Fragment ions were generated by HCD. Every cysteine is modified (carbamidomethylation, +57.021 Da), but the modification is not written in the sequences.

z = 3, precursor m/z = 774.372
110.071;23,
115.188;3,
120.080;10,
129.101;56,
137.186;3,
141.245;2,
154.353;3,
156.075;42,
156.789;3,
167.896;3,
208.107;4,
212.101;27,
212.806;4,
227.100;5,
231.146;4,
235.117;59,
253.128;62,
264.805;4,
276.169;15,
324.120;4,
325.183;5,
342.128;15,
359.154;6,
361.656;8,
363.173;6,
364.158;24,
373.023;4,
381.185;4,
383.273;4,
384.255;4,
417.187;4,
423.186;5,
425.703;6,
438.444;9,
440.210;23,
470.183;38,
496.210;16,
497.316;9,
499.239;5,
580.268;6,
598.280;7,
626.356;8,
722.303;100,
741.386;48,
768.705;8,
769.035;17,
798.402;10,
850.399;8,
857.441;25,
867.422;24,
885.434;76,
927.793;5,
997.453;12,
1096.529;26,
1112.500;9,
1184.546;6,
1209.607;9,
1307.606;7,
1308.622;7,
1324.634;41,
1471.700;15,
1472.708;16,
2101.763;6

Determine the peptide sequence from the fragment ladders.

Precursor: m/z 774.372; charge: 3+; neutral mass: 2320.094 Da.

y series read C-terminus first; origin at water plus a proton (19.018):
y1 156.075: +137.057 = H
y2 253.128: +97.053 = P
y3 381.185: +128.057 = Q
y4 496.210: +115.025 = D
y6 722.303: +226.093 = a gap that may be E + P (this step gives no order)
y7 850.399: +128.096 = K
y9 1112.500: +262.101 = a gap that may be D + F (this step gives no order)
Gap between the last y ion and the whole peptide (MH+): 1208.60 = residues left unassigned

b series, N-terminal residue first, counted from a proton (1.007):
b 383.273: +382.266 = residues left unassigned
b 497.316: +114.043 = N
b 626.356: +129.040 = E
b 741.386: +115.030 = D
b 798.402: +57.016 = G
b 885.434: +87.032 = S
b 1096.529: +211.095 = a gap that may be N + P (this step gives no order)
b 1209.607: +113.078 = L/I
b 1324.634: +115.027 = D
b 1471.700: +147.066 = F

Reading, N- to C-terminus: [gap 382.266]NEDGS[gap 211.095]LDFK[gap 226.093]DQPH (unresolved stretches are given as masses). Each L may be isoleucine.

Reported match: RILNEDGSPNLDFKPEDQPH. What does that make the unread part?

382.266 = RIL (calculated 382.269)
211.095 = PN (calculated 211.096)
226.093 = PE (calculated 226.095)
The whole peptide comes to 2320.108 Da, against 2320.094 measured.

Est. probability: 99%
Fragment annotation: 156.075: y1+; 253.128: y2+; 381.185: y3+; 496.210: y4+; 722.303: y6+; 361.656: y6++; 850.399: y7+; 425.703: y7++; 499.239: y8++; 1112.500: y9+; 383.273: b3+; 497.316: b4+; 626.356: b5+; 741.386: b6+; 798.402: b7+; 885.434: b8+; 1096.529: b10+; 1209.607: b11+; 1324.634: b12+; 1471.700: b13+; 235.117: y2-H2O+; 363.173: y3-H2O+; 364.158: y3-NH3+; 417.187: y7-NH3++; 867.422: b8-H2O+; 1307.606: b12-NH3+; 857.441: a8+; 212.101: internal PN; 227.100: internal PE; 276.169: internal FK; 325.183: internal PNL; 342.128: internal PED; 440.210: internal PNLD; 470.183: internal PEDQ; 110.071: imm. H; 120.080: imm. F; 1472.708: b13+ iso1